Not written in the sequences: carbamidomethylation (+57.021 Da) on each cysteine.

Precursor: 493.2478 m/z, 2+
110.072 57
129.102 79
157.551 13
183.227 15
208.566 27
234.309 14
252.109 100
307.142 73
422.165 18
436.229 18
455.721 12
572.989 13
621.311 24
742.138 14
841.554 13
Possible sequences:
  GGHIAKDCK (99%)
Calculated mass: 984.4811 Da
Explained intensity: 70%
Backbone bonds with an ion: 4 of 8
Protein: CCHC-type zinc finger nucleic acid binding protein (CNBP, P62633)
Location: 80-88
Organism: Homo sapiens
What each peak is:
y2 +CK: 307.142
y3 +D: 422.165
b3 +GGH: 252.109
b5 +IA: 436.229
y1-H2O: 129.102
immonium H: 110.072

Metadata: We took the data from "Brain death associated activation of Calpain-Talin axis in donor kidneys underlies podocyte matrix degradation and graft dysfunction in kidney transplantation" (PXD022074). Sample: Homo sapiens. The sample: run type: fraction series; material: kidney cortex biopsy, pooled; fraction: gel slice 21. The protein sample was treated with trypsin for digestion. Instrument = Q Exactive HF.